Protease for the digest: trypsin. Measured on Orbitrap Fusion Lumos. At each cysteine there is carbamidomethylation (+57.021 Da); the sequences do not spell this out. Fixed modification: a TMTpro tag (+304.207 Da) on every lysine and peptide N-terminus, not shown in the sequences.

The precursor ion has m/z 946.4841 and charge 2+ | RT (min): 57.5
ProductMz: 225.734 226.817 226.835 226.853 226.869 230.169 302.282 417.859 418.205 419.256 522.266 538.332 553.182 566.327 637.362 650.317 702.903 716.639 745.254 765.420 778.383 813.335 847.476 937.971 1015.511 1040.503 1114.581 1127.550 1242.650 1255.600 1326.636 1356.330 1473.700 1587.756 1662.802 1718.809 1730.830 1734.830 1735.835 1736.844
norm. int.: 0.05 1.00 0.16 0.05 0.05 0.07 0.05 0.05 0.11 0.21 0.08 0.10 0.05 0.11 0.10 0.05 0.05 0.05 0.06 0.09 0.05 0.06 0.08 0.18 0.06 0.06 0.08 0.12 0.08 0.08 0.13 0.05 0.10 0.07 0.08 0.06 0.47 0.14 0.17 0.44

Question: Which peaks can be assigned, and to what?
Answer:
mz,ion
522.27,y4
650.32,y5
778.38,y6
1040.50,y8
1127.55,y9
1255.60,y10
1326.64,y11
1473.70,y12
419.26,b1
566.33,b2
637.36,b3
765.42,b4
1015.51,b6
1114.58,b7
1242.65,b8
418.21,y3-NH3
538.33,a2
937.97,precursor-NH3++

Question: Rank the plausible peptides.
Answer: NFAQSYVQQSPYR
Confidence in the match: near certain
Competing matches: none

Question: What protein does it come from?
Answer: Uncharacterized protein (Bd2302, Q6MKT1), residues 226 to 238.

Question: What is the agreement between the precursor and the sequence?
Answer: By calculation the m/z is 946.4847, which means an error of -0.7 ppm.

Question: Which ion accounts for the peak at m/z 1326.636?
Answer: mz=1326.636; ion=y11; description=the last 11 residues (AQSYVQQSPYR), charge 1+

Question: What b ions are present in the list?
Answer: b1, b2, b3, b4, b6, b7 and b8.